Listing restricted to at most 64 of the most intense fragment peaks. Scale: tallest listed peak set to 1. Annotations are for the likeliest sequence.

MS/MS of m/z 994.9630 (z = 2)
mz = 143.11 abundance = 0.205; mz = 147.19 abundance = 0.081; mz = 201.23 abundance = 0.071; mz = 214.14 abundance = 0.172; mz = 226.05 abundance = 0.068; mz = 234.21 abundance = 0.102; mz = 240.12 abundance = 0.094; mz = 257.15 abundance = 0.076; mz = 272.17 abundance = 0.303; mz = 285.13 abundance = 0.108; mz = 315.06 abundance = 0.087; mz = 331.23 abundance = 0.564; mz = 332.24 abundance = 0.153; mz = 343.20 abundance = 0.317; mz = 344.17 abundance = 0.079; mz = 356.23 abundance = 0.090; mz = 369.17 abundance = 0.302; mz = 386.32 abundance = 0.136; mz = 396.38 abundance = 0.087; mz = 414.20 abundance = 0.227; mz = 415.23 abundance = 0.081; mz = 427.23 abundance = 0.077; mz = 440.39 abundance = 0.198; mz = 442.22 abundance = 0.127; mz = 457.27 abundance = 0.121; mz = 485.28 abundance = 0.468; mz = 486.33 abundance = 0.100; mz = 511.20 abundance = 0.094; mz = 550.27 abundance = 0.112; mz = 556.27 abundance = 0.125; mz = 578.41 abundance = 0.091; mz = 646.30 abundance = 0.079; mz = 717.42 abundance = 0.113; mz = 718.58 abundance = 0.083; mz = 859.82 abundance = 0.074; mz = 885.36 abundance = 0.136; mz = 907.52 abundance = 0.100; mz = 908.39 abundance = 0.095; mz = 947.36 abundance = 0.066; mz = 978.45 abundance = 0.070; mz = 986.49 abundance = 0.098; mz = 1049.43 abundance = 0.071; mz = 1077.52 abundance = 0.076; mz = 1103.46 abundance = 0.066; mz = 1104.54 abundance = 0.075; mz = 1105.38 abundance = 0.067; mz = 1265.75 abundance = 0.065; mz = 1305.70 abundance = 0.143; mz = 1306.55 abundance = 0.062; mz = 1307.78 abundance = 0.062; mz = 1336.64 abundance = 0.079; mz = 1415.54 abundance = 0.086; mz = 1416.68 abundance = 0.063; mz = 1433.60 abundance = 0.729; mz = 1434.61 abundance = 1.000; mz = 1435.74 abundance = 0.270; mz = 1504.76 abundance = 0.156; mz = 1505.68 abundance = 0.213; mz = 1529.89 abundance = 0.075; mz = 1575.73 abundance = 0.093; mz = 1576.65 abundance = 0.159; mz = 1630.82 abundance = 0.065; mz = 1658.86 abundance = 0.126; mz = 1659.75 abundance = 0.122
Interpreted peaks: no assignments
Rank 1: none found
Measured neutral mass: 1987.911 Da

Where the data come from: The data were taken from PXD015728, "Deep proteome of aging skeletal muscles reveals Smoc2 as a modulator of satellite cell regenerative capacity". The biological material was derived from Homo sapiens. The protease here was trypsin. Data were collected on Orbitrap Fusion Lumos. Fragment tolerance: 0.5 m/z.